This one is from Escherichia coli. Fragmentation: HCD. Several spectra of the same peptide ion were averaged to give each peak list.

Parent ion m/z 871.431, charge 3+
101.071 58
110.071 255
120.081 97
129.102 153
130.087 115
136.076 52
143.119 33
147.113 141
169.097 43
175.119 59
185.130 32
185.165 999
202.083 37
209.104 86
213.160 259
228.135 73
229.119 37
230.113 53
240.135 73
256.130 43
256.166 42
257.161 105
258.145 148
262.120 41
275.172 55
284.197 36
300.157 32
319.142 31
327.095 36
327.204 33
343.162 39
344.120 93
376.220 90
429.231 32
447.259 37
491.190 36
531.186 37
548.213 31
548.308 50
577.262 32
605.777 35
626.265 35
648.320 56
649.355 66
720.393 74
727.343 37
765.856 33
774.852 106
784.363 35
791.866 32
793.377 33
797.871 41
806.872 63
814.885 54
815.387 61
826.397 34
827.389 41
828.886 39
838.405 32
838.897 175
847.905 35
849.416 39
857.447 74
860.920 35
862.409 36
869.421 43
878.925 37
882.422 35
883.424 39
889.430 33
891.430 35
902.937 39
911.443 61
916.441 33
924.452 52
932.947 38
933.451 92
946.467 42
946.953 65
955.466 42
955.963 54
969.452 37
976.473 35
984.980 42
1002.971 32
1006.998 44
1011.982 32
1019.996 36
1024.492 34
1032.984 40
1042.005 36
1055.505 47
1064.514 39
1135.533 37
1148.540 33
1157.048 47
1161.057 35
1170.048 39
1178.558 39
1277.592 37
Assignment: VINDNFGIIEGLMTTVHATTATQK + a potassium ion in place of a proton (+37.956 Da) (site open) - 0.90
Ion assignments: {"imm. Q": 101.071, "imm. H": 110.071, "imm. F": 120.081, "y1-H2O+": 129.102, "y1-NH3+": 130.087, "y1+": 147.113, "a2+": 185.165, "int HA": 209.104, "b2+": 213.160, "int IN": 228.135, "int TQ": 230.113, "y2-H2O+": 257.161, "y2-NH3+": 258.145, "int NF": 262.120, "y2+": 275.172, "int GII": 284.197, "int NFG": 319.142, "b3+": 327.204, "int IND": 343.162, "int NDN": 344.120, "y3+": 376.220, "y8++": 429.231, "y4+": 447.259, "int NDNF": 491.190, "y5+": 548.308, "y6+": 649.355, "y7+": 720.393, "y23+++": 838.405, "y8+": 857.447, "y18-H2O++": 946.467, "b17++": 946.953, "y18++": 955.466, "y18++ isotope": 955.963, "y19-H2O++": 1019.996, "b19-NH3++": 1024.492, "b19++": 1032.984, "b10-H2O+": 1135.533, "b22-NH3++": 1161.057}